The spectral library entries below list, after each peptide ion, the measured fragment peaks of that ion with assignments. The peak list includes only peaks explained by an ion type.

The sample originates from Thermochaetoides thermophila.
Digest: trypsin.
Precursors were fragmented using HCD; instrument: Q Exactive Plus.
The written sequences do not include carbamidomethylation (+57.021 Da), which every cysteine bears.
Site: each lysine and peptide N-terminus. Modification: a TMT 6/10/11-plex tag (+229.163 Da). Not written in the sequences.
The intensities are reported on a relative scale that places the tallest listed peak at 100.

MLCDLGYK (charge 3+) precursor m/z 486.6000
133.043 5 C(cam) immonium
136.075 23 Y immonium
230.169 12 tag ion
270.172 3 y2²⁺
276.064 4 int CD
333.215 3 a1
361.209 20 b1
376.274 54 y1
446.298 2 a2
474.293 24 b2
539.338 27 y2
596.359 74 y3
606.330 2 a3
634.324 9 b3
709.443 4 y4
749.350 100 b4
824.470 2 y5
862.436 5 b5
901.443 2 b6-H2O
919.456 11 b6
P(correct): 0.99

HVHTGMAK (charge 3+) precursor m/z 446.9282
104.053 6 M immonium
110.071 81 H immonium
230.170 33 tag ion
239.114 5 int HT
296.135 5 int HTG
302.182 32 b3²⁺
339.234 12 a1
343.700 22 b4-H2O²⁺
352.706 12 b4²⁺
367.229 92 b1
372.211 36 b5-H2O²⁺
376.276 30 y1
381.216 48 b5²⁺
428.239 13 y6-H2O²⁺
438.303 16 a2
440.925 34 parent-H2O³⁺
466.297 100 b2
575.361 7 a3
578.354 25 y3
603.357 12 b3
635.375 70 y4
718.413 5 y5-H2O
736.423 48 y5
P(correct): 0.99